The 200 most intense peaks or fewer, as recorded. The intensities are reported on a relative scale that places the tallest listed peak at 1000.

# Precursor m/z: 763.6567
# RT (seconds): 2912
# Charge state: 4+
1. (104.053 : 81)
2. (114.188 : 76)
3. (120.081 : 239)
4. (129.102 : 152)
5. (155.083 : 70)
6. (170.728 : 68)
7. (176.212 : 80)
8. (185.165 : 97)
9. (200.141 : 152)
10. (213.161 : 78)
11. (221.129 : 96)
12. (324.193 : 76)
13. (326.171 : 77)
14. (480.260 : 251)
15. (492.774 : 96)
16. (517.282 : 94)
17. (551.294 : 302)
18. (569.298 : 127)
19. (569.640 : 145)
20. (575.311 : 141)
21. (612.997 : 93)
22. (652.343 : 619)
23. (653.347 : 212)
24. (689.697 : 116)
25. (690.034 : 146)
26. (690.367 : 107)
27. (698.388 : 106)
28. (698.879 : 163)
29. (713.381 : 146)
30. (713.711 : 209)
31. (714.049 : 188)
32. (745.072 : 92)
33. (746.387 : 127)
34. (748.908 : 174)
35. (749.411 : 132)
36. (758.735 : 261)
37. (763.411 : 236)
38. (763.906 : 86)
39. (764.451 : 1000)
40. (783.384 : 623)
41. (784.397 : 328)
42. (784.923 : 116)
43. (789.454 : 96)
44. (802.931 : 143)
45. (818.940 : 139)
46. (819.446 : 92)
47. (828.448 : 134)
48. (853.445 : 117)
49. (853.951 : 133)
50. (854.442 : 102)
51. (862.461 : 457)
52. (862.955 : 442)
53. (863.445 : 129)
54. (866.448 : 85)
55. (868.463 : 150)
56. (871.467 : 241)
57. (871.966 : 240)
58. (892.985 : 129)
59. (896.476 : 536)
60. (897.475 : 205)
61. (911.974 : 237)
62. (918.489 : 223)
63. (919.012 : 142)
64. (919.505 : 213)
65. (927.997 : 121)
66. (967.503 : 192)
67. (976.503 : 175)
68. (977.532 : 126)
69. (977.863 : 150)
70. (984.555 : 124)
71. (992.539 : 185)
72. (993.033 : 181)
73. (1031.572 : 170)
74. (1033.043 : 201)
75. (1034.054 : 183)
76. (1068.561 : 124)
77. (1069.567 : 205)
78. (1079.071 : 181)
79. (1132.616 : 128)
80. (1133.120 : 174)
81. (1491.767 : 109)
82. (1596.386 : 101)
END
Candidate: IDIDRDKAQALGVTASSIETALMTAYAAR
Estimated probability: 90%
Other possibilities: none found
Modifications: none | Mass error: +8.9 ppm | Intensity explained: 43% | Bonds covered: 11 of 28 | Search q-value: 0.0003 | Precursor neutral mass: 3050.598 Da
Matched peaks:
104.05  immonium M
200.14  int(KA)
324.19  b3-H2O
480.26  y4
551.29  y5
652.34  y6
653.35  y6 isotope
698.39  b13++
748.91  b14++
749.41  b14++ isotope
783.38  y7
818.94  b16-H2O++
819.45  b16-H2O++ isotope
862.46  b17-H2O++
862.96  b17-H2O++ isotope
871.47  b17++
871.97  b17++ isotope
896.48  y8
897.48  y8 isotope
919.01  b18-H2O++
919.51  b18-NH3++
928.00  b18++
967.50  y9
992.54  b19++
993.03  b19++ isotope
1068.56  y10
1069.57  b21-H2O++

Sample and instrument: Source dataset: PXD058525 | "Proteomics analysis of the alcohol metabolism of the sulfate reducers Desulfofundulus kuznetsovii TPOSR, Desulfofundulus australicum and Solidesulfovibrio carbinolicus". Experimental condition: material: cells; genotype: wild type; treatment: electron donor: methanol; dose: 20 mM; medium: sulfate basal medium with cobalt and vitamin B12; time: mid-exponential phase. Protein cleavage by trypsin. Acquired on Orbitrap Exploris 480 with HCD.